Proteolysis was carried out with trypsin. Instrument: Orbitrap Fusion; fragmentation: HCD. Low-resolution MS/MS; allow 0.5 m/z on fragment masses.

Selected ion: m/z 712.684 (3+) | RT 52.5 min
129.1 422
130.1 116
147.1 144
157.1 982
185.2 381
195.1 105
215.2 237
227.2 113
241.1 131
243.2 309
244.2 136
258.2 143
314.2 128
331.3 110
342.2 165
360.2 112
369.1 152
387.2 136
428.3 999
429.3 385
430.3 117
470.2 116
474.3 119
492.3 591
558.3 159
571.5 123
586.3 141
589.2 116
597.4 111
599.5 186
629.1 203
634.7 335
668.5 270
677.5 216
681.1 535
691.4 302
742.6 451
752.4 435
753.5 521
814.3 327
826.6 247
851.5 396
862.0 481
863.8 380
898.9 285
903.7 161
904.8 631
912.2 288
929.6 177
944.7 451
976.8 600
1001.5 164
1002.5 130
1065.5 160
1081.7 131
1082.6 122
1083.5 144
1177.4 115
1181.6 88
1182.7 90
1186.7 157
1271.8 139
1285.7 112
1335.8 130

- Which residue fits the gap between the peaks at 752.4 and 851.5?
  The gap equals 99.1 and corresponds to valine (V), which has a residue mass of 99.1.

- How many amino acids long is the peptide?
  19 amino acid residues.

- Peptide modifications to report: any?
  Yep: oxidation on M18.

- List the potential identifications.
  AIEEQMVAAKDVVMEPTM(+15.99)K
Confidence in the match: 0.98

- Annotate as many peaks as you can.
  147.1: y1 | 492.3: y4 | 752.4: y6 | 851.5: y7 | 1065.5: y9 | 597.4: y10++ | 1335.8: y12 | 668.5: y12++ | 912.2: y16++ | 976.8: y17++ | 185.2: b2 | 314.2: b3 | 571.5: b5 | 1186.7: b11 | 1285.7: b12 | 129.1: y1-H2O | 474.3: y4-H2O | 157.1: a2

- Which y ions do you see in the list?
  y1, y4, y6, y7, y9, y10, y12, y16 and y17.

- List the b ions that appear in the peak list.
  b2, b3, b5, b11 and b12.